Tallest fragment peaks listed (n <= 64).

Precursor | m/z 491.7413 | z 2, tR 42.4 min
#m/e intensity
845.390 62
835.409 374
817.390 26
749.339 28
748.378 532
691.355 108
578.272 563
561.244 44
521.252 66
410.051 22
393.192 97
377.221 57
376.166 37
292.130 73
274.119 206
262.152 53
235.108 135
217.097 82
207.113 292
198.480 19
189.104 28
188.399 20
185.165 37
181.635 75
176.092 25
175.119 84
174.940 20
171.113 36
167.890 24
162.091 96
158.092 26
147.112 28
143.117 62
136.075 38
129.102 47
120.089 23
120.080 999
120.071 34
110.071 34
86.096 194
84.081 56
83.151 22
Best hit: FSGLGQMSR
Estimated confidence: 0.99
Elemental formula: C41H67N13O13S; Theoretical neutral mass: 981.4702 Da; Explained intensity: 83%; Bonds covered: 8 of 8; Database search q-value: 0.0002; Measured neutral mass: 981.468 Da; Residues the ladder does not order: none
Fragment assignments: Imm-L/I (86.096), Imm-F (120.080), internal GL-CO (143.117), y1-NH3+ (158.092), internal GL (171.113), y1+ (175.119), a2+ (207.113), b2-H2O+ (217.097), b2+ (235.108), y2+ (262.152), b3-H2O+ (274.119), b3+ (292.130), y3-NH3+ (376.166), y3+ (393.192), y4+ (521.252), y5-NH3+ (561.244), y5+ (578.272), y6+ (691.355), y7+ (748.378), y8+ (835.409)

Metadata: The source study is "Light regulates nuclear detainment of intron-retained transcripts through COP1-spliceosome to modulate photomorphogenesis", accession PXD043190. Biological source: Arabidopsis thaliana. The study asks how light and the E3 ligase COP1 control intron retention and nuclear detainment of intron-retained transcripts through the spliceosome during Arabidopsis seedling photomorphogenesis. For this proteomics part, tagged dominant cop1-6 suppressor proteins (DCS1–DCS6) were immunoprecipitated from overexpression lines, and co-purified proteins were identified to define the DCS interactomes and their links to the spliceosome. Sample conditions: genotype: DCS3 overexpression (HA tag); treatment: immunoprecipitation bait DCS3 (HA tag). Digestion protease: trypsin. Tandem mass spectra were obtained on Orbitrap Fusion by means of HCD fragmentation.